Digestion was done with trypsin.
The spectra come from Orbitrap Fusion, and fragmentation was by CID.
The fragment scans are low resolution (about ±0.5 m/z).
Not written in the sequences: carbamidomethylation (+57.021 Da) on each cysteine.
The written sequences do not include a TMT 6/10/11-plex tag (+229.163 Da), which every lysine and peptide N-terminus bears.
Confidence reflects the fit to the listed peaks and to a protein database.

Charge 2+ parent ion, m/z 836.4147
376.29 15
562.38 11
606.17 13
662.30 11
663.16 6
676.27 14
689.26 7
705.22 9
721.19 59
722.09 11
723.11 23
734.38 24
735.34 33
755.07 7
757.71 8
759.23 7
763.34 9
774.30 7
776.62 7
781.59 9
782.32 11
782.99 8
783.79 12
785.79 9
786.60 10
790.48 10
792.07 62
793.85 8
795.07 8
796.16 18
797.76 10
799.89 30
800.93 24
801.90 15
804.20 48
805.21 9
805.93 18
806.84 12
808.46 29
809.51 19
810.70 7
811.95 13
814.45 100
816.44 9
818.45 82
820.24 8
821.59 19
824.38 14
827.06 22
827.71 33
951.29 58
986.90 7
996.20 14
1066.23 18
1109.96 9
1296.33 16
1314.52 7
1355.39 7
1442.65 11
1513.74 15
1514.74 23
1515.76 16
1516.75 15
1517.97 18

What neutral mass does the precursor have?
1670.815 Da, from (m/z − 1.00728) × 2.

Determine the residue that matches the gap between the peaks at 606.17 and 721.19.
For a gap of 115.02, the match is aspartate (D), with residue mass 115.03.

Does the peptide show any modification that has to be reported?
No.

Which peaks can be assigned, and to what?
376.29 y1, 562.38 y2, 676.27 y3, 804.20 y4, 951.29 y5, 1066.23 y6, 1355.39 y8, 606.17 b3, 721.19 b4, 996.20 b6, 1296.33 b8, 827.71 parent-H2O++, 722.09 b4 isotope, 805.21 y4 isotope

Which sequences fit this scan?
SCEDFQNWK
Confidence: 99%